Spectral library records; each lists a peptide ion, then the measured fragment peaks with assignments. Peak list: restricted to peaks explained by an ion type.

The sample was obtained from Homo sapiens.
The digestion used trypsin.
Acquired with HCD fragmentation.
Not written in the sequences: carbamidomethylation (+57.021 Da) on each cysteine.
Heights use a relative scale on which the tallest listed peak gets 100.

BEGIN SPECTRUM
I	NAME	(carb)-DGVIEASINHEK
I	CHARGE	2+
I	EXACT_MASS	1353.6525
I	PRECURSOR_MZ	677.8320
m/z, relative abundance, annotation
102.055, 7.3, imm(E)
129.102, 31.2, y1-H2O
130.086, 10.4, y1-NH3
147.112, 24.9, y1
201.123, 10.5, SI internal
216.061, 36.6, b2
243.133, 12.3, IE internal
258.143, 6.8, y2-H2O
287.134, 33.5, a3
297.117, 8.2, b3-H2O
315.129, 100.0, b3
413.214, 11.2, y3
428.212, 17.7, b4
520.771, 23.1, y9++
527.257, 12.2, y4
598.818, 10.5, y11++
727.372, 24.4, y6
798.409, 47.9, y7
909.440, 11.4, y8-H2O
927.450, 66.3, y8
1040.535, 64.7, y9
END SPECTRUM
Match probability: 0.99

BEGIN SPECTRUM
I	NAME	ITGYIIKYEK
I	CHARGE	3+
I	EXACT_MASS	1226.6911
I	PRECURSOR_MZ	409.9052
m/z, relative abundance, annotation
187.144, 31.8, a2
193.097, 30.1, GY-CO internal
215.139, 23.9, b2
221.092, 18.5, GY internal
242.187, 6.2, IK internal
249.159, 22.0, YI-CO internal
258.145, 7.1, y2-H2O
277.154, 6.3, YI internal
322.140, 53.9, TGY internal
334.176, 10.6, GYI internal
340.702, 4.6, y5++
390.241, 5.7, YII internal
397.247, 11.1, y6++
407.228, 7.1, a4
417.211, 6.5, b4-H2O
421.204, 5.4, y3-H2O
435.224, 25.1, b4
439.216, 50.0, y3
478.776, 33.0, y7++
507.287, 54.0, y8++
518.333, 7.4, YIIK internal
548.303, 5.5, b5
549.303, 20.1, y4-H2O
557.812, 84.8, y9++
567.311, 71.2, y4
680.396, 94.0, y5
793.482, 100.0, y6
956.541, 9.5, y7
1013.568, 19.6, y8
END SPECTRUM
Match probability: 0.99

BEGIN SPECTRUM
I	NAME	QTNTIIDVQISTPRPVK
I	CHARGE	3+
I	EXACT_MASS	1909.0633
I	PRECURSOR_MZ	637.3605
m/z, relative abundance, annotation
101.070, 29.0, a1
147.112, 6.8, y1
187.108, 8.6, DV-CO internal
188.102, 7.1, TN-CO internal
199.180, 10.9, II-CO internal
201.123, 7.3, IS internal
202.119, 9.7, a2
212.103, 6.8, b2-H2O
215.103, 6.8, DV internal
216.097, 14.5, TN internal
227.174, 6.4, II internal
228.135, 7.2, VQ internal
229.117, 9.0, ID internal
230.113, 11.0, b2
327.131, 6.1, b3-NH3
329.181, 6.6, NTI internal
342.205, 7.3, IID internal
343.163, 9.8, DVQ internal
349.221, 6.7, y6++
428.176, 15.7, b4-NH3
449.283, 8.4, y8++
456.248, 8.6, IDVQ internal
504.795, 15.2, y9-NH3++
540.284, 11.2, b5-H2O
541.270, 8.6, b5-NH3
558.297, 13.3, b5
562.851, 9.0, y10++
596.384, 33.3, y5
620.365, 13.7, y11++
631.698, 6.1, p-NH3+++
676.896, 30.0, y12++
697.435, 16.2, y6
768.389, 24.1, b7-H2O
784.464, 100.0, y7
897.547, 54.3, y8
1025.602, 29.8, y9
1239.707, 15.8, y11
END SPECTRUM
Match probability: 0.99